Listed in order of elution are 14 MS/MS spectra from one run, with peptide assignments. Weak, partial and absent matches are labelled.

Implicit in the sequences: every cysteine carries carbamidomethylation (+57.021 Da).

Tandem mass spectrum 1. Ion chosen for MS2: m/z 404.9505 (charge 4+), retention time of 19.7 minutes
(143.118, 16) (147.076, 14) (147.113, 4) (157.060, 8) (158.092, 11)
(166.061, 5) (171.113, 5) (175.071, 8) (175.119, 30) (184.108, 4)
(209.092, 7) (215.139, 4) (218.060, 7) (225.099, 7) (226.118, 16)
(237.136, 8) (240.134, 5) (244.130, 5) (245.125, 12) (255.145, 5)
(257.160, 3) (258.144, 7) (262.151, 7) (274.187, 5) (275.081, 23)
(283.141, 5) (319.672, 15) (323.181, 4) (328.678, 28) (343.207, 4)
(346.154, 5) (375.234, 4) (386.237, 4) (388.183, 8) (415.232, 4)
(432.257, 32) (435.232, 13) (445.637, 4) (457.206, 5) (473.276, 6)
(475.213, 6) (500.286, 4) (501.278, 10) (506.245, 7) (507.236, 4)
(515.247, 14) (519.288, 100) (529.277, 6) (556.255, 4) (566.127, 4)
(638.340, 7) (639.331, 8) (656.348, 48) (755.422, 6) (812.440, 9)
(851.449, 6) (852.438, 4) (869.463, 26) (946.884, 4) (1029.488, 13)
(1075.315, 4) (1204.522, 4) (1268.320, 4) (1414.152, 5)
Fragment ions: 175.119 = y1+ | 262.151 = y2+ | 375.234 = y3+ | 432.257 = y4+ | 519.288 = y5+ | 656.348 = y6+ | 328.678 = y6++ | 755.422 = y7+ | 812.440 = y8+ | 869.463 = y9+ | 435.232 = y9++ | 1029.488 = y10+ | 515.247 = y10++ | 175.071 = b2+ | 475.213 = b5+ | 158.092 = y1-NH3+ | 245.125 = y2-NH3+ | 415.232 = y4-NH3+ | 501.278 = y5-H2O+ | 638.340 = y6-H2O+ | 319.672 = y6-H2O++ | 851.449 = y9-H2O+ | 852.438 = y9-NH3+ | 506.245 = y10-H2O++ | 157.060 = b2-H2O+ | 457.206 = b5-H2O+ | 147.076 = a2+ | 143.118 = internal GL-CO | 171.113 = internal GL | 218.060 = internal CG | 225.099 = internal HS | 237.136 = internal VH | 240.134 = internal SGL-H2O | 244.130 = internal DK | 258.144 = internal SGL | 275.081 = internal CGG | 388.183 = internal SDKG
ID: SSDKGLCGGVHSGLSR (99%)
Formula: C64H109N23O24S; Calculated monoisotopic mass: 1615.7737 Da; Explained intensity: 80%; Bonds covered: 12 of 15; Organism: Madurella mycetomatis

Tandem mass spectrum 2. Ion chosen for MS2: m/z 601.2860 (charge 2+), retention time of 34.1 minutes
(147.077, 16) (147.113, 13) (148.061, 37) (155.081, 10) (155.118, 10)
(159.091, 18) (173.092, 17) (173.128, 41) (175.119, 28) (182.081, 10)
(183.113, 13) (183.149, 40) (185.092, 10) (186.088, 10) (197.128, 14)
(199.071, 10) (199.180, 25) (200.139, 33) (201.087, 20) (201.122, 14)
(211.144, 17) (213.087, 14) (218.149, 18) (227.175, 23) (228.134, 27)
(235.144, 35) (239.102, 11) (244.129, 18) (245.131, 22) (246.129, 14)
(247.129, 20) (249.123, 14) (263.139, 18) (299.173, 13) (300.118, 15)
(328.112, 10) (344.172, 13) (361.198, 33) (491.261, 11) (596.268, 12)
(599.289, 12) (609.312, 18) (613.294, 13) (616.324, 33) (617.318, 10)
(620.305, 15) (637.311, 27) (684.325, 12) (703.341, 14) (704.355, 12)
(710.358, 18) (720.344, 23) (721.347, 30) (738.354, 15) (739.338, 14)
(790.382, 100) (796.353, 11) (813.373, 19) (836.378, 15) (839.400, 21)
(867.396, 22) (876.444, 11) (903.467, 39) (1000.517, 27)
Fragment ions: 148.061 = y1+ | 247.129 = y2+ | 228.134 = b2+ | 299.173 = b3+ | 613.294 = b6+ | 684.325 = b7+ | 813.373 = b8+ | 596.268 = b6-NH3+ | 796.353 = b8-NH3+ | 200.139 = a2+
ID: NLAEANAEAAVE (99%)
Formula: C49H80N14O21; Calculated monoisotopic mass: 1200.5622 Da; Explained intensity: 15%; Bonds covered: 7 of 11; Organism: Madurella mycetomatis

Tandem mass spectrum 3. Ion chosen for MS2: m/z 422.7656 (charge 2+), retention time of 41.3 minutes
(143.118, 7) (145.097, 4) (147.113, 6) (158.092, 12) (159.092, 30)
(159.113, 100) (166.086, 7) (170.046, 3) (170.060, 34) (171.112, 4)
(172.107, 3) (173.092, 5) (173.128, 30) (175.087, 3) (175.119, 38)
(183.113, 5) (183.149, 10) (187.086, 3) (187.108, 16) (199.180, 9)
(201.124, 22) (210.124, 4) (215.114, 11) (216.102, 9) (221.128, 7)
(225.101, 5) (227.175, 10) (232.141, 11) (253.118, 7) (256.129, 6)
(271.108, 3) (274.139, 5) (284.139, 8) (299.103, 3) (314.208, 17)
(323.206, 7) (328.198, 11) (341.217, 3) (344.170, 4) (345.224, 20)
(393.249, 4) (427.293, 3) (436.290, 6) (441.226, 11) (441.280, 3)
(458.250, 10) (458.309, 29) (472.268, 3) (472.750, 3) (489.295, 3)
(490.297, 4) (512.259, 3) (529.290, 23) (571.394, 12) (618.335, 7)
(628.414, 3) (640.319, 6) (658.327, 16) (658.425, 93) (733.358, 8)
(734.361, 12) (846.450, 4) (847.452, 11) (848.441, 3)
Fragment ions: 175.119 = y1+ | 232.141 = y2+ | 345.224 = y3+ | 458.309 = y4+ | 571.394 = y5+ | 658.425 = y6+ | 187.108 = b2+ | 274.139 = b3+ | 158.092 = y1-NH3+ | 215.114 = y2-NH3+ | 328.198 = y3-NH3+ | 441.280 = y4-NH3+ | 256.129 = b3-H2O+ | 159.113 = a2+ | 143.118 = internal LG-CO | 171.112 = internal LG | 173.128 = internal SL-CO | 183.113 = internal SL-H2O | 199.180 = internal LL-CO | 201.124 = internal SL | 227.175 = internal LL | 314.208 = internal SLL | 427.293 = internal SLLL
ID: SVSLLLGR (99%)
Formula: C37H69N11O11; Calculated monoisotopic mass: 843.5178 Da; Explained intensity: 61%; Bonds covered: 6 of 7; Organism: Madurella mycetomatis

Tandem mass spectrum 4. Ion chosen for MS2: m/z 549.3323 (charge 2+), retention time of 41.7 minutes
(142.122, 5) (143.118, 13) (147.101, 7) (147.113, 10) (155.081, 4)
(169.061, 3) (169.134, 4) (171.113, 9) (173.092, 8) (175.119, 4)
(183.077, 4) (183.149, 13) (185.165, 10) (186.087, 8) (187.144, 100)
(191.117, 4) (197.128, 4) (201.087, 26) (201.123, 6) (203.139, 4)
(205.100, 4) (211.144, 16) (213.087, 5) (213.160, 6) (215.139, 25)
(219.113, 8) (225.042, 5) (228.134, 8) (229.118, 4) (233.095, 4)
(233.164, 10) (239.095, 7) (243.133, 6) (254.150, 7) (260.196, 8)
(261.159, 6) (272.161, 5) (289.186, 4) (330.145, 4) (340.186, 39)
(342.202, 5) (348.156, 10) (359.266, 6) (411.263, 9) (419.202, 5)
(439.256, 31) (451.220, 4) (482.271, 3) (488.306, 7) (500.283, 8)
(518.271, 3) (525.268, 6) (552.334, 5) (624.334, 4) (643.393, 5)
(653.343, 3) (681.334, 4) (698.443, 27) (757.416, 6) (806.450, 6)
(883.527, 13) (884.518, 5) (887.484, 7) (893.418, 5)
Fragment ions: 147.113 = y1+ | 260.196 = y2+ | 359.266 = y3+ | 488.306 = y4+ | 698.443 = y6+ | 883.527 = y8+ | 215.139 = b2+ | 272.161 = b3+ | 197.128 = b2-H2O+ | 254.150 = b3-H2O+ | 187.144 = a2+ | 340.186 = internal PLE | 342.202 = internal LEV | 439.256 = internal PLEV
ID: TLGQPLEVIK (99%)
Formula: C50H88N12O15; Calculated monoisotopic mass: 1096.6492 Da; Explained intensity: 47%; Bonds covered: 7 of 9; Organism: Madurella mycetomatis

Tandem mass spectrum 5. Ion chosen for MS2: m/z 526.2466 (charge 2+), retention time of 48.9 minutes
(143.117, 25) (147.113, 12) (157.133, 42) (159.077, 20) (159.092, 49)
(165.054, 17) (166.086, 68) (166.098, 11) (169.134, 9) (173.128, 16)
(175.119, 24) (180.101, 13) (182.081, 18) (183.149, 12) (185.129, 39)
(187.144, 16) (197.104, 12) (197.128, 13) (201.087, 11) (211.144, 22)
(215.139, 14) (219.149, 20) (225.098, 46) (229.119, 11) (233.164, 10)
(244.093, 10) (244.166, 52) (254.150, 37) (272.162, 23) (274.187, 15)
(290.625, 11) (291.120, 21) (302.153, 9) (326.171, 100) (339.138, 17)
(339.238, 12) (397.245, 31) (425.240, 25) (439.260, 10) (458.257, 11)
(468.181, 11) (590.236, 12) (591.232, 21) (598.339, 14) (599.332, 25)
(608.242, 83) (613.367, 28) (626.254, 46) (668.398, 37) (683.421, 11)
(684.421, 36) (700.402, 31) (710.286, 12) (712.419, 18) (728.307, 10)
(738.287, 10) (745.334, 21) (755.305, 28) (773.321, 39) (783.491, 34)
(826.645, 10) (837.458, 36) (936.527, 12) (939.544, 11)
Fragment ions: 166.086 = y1+ | 225.098 = b2+ | 339.138 = b3+ | 468.181 = b4+ | 626.254 = b6+ | 773.321 = b7+ | 608.242 = b6-H2O+ | 755.305 = b7-H2O+ | 197.104 = a2+
ID: HSNEGTFLF (99%)
Formula: C48H66N12O15; Calculated monoisotopic mass: 1050.4771 Da; Explained intensity: 23%; Bonds covered: 6 of 8; Organism: Madurella mycetomatis

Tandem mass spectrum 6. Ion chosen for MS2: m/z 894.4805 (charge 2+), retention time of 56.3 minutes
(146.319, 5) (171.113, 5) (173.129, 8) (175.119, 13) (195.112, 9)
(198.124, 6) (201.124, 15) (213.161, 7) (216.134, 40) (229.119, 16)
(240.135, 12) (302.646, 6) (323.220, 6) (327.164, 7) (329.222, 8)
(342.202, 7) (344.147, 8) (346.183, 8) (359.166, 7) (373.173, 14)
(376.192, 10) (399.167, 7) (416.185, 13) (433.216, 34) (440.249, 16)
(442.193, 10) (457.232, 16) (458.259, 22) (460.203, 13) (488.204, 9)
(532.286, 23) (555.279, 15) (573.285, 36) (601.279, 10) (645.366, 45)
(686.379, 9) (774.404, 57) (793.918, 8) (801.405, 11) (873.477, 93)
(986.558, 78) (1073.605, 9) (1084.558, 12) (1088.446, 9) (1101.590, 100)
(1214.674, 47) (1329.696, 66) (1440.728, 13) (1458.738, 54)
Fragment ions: 175.119 = y1+ | 376.192 = y4+ | 433.216 = y5+ | 532.286 = y6+ | 645.366 = y7+ | 774.404 = y8+ | 873.477 = y9+ | 986.558 = y10+ | 1101.590 = y11+ | 1214.674 = y12+ | 1329.696 = y13+ | 1458.738 = y14+ | 793.918 = y15++ | 201.124 = b2+ | 329.222 = b3+ | 458.259 = b4+ | 573.285 = b5+ | 686.379 = b6+ | 801.405 = b7+ | 359.166 = y4-NH3+ | 416.185 = y5-NH3+ | 1084.558 = y11-NH3+ | 1440.728 = y14-H2O+ | 440.249 = b4-H2O+ | 555.279 = b5-H2O+ | 173.129 = a2+ | 198.124 = internal SK-H2O | 213.161 = internal IV | 216.134 = internal SK | 229.119 = internal DI | 342.202 = internal IDI | 344.147 = internal DID | 373.173 = internal KED | 457.232 = internal DIDI | 460.203 = internal SKED
ID: LSKEDIDIVEIVGGGSR as its M+1 isotope (99%)
Formula: C76H131N21O28; Calculated monoisotopic mass: 1785.9472 Da; Explained intensity: 89%; Bonds covered: 13 of 16; Organism: Madurella mycetomatis

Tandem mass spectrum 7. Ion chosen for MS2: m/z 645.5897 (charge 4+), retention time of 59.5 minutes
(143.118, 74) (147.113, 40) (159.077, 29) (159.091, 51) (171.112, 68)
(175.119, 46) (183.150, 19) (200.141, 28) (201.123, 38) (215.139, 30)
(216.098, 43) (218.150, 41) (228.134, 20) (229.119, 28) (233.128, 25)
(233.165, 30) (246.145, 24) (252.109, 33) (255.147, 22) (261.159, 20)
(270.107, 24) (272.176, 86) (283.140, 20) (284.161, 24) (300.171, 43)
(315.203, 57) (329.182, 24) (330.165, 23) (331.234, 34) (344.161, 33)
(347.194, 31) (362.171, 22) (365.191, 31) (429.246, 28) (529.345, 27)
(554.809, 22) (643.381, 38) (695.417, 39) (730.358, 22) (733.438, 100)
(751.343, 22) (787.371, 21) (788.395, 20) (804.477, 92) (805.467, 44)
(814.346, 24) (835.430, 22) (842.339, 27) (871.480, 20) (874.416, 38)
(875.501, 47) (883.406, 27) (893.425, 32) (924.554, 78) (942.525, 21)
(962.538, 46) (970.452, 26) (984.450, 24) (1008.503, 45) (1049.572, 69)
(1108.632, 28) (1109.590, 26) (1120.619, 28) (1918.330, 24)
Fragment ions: 147.113 = y1+ | 218.150 = y2+ | 331.234 = y3+ | 695.417 = y6+ | 1108.632 = y10+ | 554.809 = y10++ | 805.467 = y15++ | 842.339 = b9+ | 970.452 = b10+ | 200.141 = y2-H2O+ | 201.123 = y2-NH3+ | 814.346 = a9+
ID: GVFDGHGGDKVALFAGENIHNILAK (90%)
Formula: C116H179N33O34; Calculated monoisotopic mass: 2578.3292 Da; Explained intensity: 17%; Bonds covered: 7 of 24; Organism: Madurella mycetomatis

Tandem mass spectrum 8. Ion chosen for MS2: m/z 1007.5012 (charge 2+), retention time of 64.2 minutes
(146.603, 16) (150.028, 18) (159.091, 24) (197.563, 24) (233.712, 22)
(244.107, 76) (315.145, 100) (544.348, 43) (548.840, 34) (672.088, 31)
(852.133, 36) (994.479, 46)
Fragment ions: 544.348 = y6+ | 244.107 = b2+ | 315.145 = b3+ | 159.091 = W immonium
ID: GWAVATGTYGEETFVGAVAK (60%); alternatively anything else (40%)

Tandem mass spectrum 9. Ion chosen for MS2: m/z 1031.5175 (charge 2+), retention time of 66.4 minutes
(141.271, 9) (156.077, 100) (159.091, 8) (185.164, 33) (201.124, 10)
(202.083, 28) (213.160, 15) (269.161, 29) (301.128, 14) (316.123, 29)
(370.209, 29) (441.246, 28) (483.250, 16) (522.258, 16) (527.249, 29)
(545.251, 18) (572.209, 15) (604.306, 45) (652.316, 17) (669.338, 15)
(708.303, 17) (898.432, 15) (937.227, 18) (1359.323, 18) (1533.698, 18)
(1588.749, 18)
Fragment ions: 156.077 = y1+ | 269.161 = y2+ | 370.209 = y3+ | 441.246 = y4+ | 604.306 = y5+ | 213.160 = b2+ | 522.258 = y9-H2O++ | 185.164 = a2+ | 201.124 = internal SI | 202.083 = internal SN | 301.128 = internal NW | 316.123 = internal SNN | 159.091 = W immonium
ID: LVSNNWSISQESLYATIH (90%)
Formula: C92H140N24O30; Calculated monoisotopic mass: 2061.0167 Da; Explained intensity: 64%; Bonds covered: 6 of 17; Organism: Madurella mycetomatis

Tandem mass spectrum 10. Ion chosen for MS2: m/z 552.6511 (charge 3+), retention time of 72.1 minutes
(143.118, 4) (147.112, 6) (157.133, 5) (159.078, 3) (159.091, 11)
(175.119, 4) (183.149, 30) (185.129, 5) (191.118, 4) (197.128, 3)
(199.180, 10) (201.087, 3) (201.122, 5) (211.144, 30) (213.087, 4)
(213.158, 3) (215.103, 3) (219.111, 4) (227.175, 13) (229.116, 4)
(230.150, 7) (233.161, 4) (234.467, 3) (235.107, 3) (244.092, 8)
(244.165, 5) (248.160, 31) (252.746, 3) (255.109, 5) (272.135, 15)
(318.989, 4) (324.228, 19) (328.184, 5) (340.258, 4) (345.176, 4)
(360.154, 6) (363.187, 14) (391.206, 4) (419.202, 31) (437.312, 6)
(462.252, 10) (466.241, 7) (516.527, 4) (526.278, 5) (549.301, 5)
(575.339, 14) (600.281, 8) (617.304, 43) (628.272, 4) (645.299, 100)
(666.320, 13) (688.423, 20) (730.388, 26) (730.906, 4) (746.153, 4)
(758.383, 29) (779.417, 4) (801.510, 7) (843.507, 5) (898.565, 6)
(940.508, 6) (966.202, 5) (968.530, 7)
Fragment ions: 147.112 = y1+ | 248.160 = y2+ | 363.187 = y3+ | 462.252 = y4+ | 575.339 = y5+ | 688.423 = y6+ | 801.510 = y7+ | 898.565 = y8+ | 272.135 = b2+ | 419.202 = b3+ | 645.299 = b5+ | 758.383 = b6+ | 968.530 = b8+ | 230.150 = y2-H2O+ | 345.176 = y3-H2O+ | 255.109 = b2-NH3+ | 628.272 = b5-NH3+ | 391.206 = a3+ | 617.304 = a5+ | 730.388 = a6+ | 183.149 = internal LP-CO | 199.180 = internal LI-CO | 211.144 = internal LP | 213.158 = internal LV | 215.103 = internal VD | 227.175 = internal LI | 324.228 = internal LPL | 328.184 = internal LVD | 340.258 = internal LIL | 360.154 = internal DFP | 437.312 = internal LPLI
ID: RDFPELPLILVDTK (99%)
Formula: C77H126N18O22; Calculated monoisotopic mass: 1654.9294 Da; Explained intensity: 77%; Bonds covered: 11 of 13; Organism: Madurella mycetomatis

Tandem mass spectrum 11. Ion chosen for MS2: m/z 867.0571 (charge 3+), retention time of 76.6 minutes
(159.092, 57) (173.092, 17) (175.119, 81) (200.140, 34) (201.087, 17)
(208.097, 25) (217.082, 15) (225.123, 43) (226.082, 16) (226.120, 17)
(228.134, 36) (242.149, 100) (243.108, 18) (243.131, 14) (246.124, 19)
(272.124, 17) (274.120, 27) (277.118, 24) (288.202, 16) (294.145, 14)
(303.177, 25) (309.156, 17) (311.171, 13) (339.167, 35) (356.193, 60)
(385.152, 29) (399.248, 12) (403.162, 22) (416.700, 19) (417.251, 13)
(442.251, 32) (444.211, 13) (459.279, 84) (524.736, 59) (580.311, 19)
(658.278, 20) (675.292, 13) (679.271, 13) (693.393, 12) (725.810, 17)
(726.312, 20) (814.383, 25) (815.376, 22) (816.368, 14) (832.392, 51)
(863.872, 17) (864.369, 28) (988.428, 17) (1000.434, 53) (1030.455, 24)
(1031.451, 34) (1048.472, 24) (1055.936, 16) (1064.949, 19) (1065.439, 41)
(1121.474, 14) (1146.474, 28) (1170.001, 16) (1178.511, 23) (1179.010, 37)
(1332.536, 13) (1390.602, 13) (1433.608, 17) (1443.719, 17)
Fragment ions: 175.119 = y1+ | 459.279 = y3+ | 832.392 = y6+ | 416.700 = y6++ | 1048.472 = y8+ | 524.736 = y8++ | 675.292 = y10++ | 725.810 = y11++ | 863.872 = y13++ | 1000.434 = y15++ | 1064.949 = y16++ | 1121.474 = y17++ | 1178.511 = y18++ | 242.149 = b2+ | 356.193 = b3+ | 442.251 = y3-NH3+ | 814.383 = y6-H2O+ | 815.376 = y6-NH3+ | 1030.455 = y8-H2O+ | 1031.451 = y8-NH3+ | 1146.474 = y9-NH3+ | 1332.536 = y10-NH3+ | 1433.608 = y11-NH3+ | 1055.936 = y16-H2O++ | 1170.001 = y18-NH3++ | 225.123 = b2-NH3+ | 339.167 = b3-NH3+ | 580.311 = b5-H2O+ | 200.140 = internal NL-CO | 217.082 = internal ES | 228.134 = internal NL | 243.108 = internal QN | 246.124 = internal SW-CO | 274.120 = internal SW | 277.118 = internal FE | 385.152 = internal ESW-H2O | 403.162 = internal ESW | 444.211 = internal NLES | 159.092 = W immonium | 726.312 = y11++ M+1 | 864.369 = y13++ M+1 | 1179.010 = y18++ M+1
ID: LQNLESWFETWDTDEEDQRR as its M+2 isotope (99%)
Formula: C112H161N31O41; Calculated monoisotopic mass: 2596.1466 Da; Explained intensity: 78%; Bonds covered: 11 of 19; Organism: Madurella mycetomatis

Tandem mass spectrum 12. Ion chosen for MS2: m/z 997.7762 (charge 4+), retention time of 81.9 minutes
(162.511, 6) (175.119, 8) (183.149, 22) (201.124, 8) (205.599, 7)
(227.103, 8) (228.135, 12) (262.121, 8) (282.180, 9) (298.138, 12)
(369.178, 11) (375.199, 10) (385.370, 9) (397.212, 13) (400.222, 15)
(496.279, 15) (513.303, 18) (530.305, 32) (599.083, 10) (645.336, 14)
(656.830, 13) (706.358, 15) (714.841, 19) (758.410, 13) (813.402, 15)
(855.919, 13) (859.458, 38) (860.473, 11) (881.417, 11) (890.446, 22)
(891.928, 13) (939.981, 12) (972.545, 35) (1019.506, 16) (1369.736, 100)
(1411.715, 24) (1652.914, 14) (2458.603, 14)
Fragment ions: 175.119 = y1+ | 530.305 = y5+ | 645.336 = y6+ | 758.410 = y7+ | 859.458 = y8+ | 972.545 = y9+ | 1019.506 = b10+ | 656.830 = b13++ | 1411.715 = b14+ | 706.358 = b14++ | 890.446 = b18++ | 939.981 = b19++ | 228.135 = internal AVG | 282.180 = internal PIA | 298.138 = internal PEA | 369.178 = internal PEAA | 397.212 = internal VPEA
ID: YSGASHGFIVGHVVPEAAVGGPIALVENGDIITIDAVANR as its M+2 isotope (85%); alternatively anything else (15%)
Formula: C178H281N49O55; Calculated monoisotopic mass: 3985.0698 Da; Explained intensity: 47%; Bonds covered: 11 of 39; Organism: Madurella mycetomatis

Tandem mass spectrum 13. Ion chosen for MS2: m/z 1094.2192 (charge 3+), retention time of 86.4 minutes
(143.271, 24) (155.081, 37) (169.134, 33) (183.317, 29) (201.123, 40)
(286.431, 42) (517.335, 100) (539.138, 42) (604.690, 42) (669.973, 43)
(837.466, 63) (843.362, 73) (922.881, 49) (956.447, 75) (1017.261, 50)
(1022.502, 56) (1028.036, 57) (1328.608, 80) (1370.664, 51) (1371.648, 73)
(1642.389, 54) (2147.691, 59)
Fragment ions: 517.335 = y5+ | 1022.502 = y10+ | 1370.664 = y14+ | 843.362 = b7+ | 956.447 = b8+ | 1328.608 = b12+
ID: YEHNGEILSLDGPVVLATGGYAADFGDGSLLK as its M+2 isotope (60%); alternatively anything else (40%)

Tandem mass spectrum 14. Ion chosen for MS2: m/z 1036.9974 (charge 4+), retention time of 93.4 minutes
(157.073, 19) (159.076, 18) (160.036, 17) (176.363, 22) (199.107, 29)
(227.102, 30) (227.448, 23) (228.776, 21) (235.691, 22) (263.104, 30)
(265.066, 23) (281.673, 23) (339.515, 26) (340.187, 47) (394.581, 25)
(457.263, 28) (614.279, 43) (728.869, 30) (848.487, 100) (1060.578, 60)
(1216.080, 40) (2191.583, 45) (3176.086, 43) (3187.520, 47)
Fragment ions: 848.487 = y8+ | 1060.578 = y10+ | 614.279 = b7+ | 159.076 = a2+ | 340.187 = internal PEI
ID: ADPTSAAPEIEAAEECEQYLAPLPELEASPDPASGLYIK as its M+2 isotope (60%); alternatively anything else (40%)

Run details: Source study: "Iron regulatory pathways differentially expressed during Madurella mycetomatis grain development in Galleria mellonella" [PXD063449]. Organism of origin: Madurella mycetomatis. Experimental condition: strain: MM55; material: mycelia; treatment: iron limitation; time: 7 days; medium: iron-deplete yeast nitrogen base with glucose and glutamine, pH 6.5; extract: SDS lysate, FASP tryptic digest. Proteins were subjected to digestion with trypsin. Run on Q Exactive, fragmented with HCD.